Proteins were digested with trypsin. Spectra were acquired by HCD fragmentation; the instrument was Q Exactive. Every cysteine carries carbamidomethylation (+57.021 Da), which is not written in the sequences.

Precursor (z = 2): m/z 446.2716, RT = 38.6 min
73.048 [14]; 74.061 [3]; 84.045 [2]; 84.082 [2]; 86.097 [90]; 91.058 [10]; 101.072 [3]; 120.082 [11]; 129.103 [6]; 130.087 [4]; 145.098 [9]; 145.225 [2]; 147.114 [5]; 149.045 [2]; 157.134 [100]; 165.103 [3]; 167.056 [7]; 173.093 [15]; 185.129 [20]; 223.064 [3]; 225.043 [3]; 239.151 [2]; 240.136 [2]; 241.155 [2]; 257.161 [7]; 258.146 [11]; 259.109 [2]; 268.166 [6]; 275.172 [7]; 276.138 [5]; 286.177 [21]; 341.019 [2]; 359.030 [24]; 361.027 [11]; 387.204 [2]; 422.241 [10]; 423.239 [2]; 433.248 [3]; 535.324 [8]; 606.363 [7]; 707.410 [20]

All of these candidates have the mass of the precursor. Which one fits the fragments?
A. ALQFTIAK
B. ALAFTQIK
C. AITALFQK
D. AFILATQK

Candidate C. The b and y ions that match come to 3 for A, 3 for B, 9 for C and 2 for D.

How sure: near certain, 99%
Marked peaks: 147.114: y_1 +K, 275.172: y_2 +Q, 422.241: y_3 +F, 535.324: y_4 +L, 268.166: y_4++, 606.363: y_5 +A, 707.410: y_6 +T, 185.129: b_2 +AI, 286.177: b_3 +T, 129.103: y_1-H2O, 130.087: y_1-NH3, 257.161: y_2-H2O, 258.146: y_2-NH3, 157.134: a_2, 145.098: internal TA-CO, 173.093: internal TA, 276.138: internal FQ, 433.248: internal TALF, 74.061: imm. T, 84.045: imm. Q-NH3, 84.082: imm. K-NH3, 86.097: imm. L/I, 101.072: imm. Q, 120.082: imm. F